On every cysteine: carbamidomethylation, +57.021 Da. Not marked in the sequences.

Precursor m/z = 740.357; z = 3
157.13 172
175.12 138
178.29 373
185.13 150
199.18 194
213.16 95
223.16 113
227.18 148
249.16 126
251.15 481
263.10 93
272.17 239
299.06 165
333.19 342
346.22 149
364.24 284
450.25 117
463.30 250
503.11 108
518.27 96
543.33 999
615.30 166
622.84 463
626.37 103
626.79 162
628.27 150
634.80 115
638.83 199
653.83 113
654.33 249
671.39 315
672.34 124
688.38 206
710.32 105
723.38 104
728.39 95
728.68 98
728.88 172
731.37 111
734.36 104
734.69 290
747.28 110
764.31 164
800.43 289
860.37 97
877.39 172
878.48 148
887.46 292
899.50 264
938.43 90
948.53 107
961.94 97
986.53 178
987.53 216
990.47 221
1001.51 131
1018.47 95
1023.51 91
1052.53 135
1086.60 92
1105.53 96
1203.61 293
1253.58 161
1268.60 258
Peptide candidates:
* FDGNACVLLNNNSEQPIGTR | 0.99
Modified residues: only the fixed ones | Calculated monoisotopic mass: 2218.0437 Da | Matched intensity: 35% | Backbone bonds with an ion: 11 of 19
Peaks accounted for:
mz,ion
175.12,y1
333.19,y3
543.33,y5
272.17,y5^2
671.39,y6
800.43,y7
887.46,y8
1001.51,y9
615.30,y11^2
728.39,y13^2
263.10,b2
764.31,b7
877.39,b8
990.47,b9
747.28,b7-NH3
860.37,b8-NH3
734.36,p-H2O^3
734.69,p-NH3^3

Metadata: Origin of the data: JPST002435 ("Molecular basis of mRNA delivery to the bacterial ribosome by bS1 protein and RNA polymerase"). Sample species: Escherichia coli. Sample details: fraction: peptide SEC fraction 10. Cleavage enzyme: trypsin. The mass spectrometer used was Orbitrap Fusion Lumos, with HCD as the fragmentation method.